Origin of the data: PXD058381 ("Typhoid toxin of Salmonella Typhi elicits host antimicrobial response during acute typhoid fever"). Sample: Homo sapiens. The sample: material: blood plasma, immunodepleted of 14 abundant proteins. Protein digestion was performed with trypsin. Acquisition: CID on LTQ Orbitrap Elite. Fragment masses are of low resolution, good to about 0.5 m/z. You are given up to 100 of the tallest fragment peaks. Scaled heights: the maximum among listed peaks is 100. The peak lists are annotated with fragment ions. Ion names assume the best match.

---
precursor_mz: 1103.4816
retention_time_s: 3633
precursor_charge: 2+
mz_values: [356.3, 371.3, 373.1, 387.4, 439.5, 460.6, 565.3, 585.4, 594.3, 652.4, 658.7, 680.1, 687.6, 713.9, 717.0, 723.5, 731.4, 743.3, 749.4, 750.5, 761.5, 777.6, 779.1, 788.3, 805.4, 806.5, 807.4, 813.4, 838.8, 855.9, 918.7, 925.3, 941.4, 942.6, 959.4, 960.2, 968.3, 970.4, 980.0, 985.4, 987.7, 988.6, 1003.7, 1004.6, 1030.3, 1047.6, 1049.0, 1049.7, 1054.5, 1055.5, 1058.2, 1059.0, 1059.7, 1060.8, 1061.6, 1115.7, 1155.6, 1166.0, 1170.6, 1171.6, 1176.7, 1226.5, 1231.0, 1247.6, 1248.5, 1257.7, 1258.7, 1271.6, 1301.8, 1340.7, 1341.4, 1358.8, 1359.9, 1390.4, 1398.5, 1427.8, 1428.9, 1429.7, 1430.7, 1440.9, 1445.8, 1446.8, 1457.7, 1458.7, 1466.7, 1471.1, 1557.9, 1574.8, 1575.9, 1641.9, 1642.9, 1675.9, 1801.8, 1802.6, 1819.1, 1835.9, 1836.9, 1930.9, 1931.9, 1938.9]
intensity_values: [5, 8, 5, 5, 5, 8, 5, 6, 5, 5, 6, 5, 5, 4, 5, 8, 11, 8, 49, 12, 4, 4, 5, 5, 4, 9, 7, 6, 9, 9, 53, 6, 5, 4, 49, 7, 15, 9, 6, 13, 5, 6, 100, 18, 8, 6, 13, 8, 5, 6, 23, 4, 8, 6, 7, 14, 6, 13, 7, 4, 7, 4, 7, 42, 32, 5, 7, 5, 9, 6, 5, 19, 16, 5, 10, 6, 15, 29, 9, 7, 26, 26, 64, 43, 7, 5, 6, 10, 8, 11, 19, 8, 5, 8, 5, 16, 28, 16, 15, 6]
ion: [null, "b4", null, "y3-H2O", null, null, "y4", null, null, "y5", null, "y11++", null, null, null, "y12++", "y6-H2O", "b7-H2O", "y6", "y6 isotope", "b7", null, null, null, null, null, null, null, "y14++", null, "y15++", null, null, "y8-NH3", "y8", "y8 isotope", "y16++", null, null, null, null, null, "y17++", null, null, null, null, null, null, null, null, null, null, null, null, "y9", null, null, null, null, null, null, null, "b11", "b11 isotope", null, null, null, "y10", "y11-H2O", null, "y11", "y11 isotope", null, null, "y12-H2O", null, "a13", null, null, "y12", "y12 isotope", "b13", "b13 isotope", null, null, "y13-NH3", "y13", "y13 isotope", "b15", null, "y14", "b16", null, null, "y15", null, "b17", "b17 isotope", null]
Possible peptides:
1) (+27.99)-GDAVC(+57.02)TESGWRPLPSC(+57.02)EEK - fairly confident
Chemical formula: C91H140N26O34S2
Monoisotopic mass: 2204.9467 Da
Explained intensity: 63%
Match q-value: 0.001
Source protein: Complement factor H (CFH, P08603)
Species: Homo sapiens
Precursor neutral mass: 2204.949 Da
Order taken from the database: G1-D2, P12-L13, E18-K19